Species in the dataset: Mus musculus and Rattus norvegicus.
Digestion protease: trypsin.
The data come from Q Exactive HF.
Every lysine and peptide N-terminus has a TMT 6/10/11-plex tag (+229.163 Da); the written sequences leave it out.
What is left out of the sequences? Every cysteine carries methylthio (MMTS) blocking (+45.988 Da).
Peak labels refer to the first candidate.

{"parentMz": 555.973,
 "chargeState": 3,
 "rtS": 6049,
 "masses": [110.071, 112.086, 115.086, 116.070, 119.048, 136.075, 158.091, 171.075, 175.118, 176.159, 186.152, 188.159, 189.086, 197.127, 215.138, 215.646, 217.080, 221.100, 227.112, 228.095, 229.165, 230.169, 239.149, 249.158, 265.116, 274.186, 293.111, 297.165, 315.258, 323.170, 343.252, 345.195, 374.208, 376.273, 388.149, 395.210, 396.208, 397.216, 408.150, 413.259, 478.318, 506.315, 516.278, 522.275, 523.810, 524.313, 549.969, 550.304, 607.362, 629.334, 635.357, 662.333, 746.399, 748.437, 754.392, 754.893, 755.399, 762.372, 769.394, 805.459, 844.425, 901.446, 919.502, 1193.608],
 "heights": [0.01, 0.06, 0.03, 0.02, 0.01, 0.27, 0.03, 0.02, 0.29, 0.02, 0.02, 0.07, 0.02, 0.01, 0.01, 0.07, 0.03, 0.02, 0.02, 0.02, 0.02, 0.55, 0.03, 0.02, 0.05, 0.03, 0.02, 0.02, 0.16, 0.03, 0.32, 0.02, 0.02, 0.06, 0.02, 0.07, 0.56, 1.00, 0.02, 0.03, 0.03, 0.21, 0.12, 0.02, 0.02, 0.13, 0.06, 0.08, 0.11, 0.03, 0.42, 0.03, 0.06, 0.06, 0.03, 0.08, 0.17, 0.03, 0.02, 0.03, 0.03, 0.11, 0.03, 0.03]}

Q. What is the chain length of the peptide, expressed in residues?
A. It contains 13 residues.

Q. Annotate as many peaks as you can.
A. [(175.118, "y(1) +R"), (215.646, "y(3)++ +VR"), (374.208, "y(6)++ +TSE"), (516.278, "y(10)++"), (662.333, "y(12)++ +YE"), (343.252, "b(1) +L"), (506.315, "b(2) +Y"), (635.357, "b(3) +E"), (748.437, "b(4) +I"), (805.459, "b(5) +G"), (919.502, "b(7) +GG"), (746.399, "b(12)++"), (158.091, "y(1)-NH3"), (413.259, "y(3)-NH3"), (629.334, "y(5)-NH3"), (844.425, "y(8)-NH3"), (901.446, "y(9)-NH3"), (315.258, "a(1)"), (478.318, "a(2)"), (607.362, "a(3)"), (549.969, "precursor-H2O+++"), (171.075, "internal-TS-H2O"), (189.086, "internal-TS"), (217.080, "internal-SE"), (265.116, "internal-YE-CO"), (293.111, "internal-YE"), (112.086, "imm(R-NH3)"), (136.075, "imm(Y)"), (230.169, "tag ion"), (550.304, "precursor-H2O+++ isotope")]

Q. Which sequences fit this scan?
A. LYEIGGGTSEVRR
How sure: 99%

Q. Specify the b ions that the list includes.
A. b1, b2, b3, b4, b5, b7 and b12.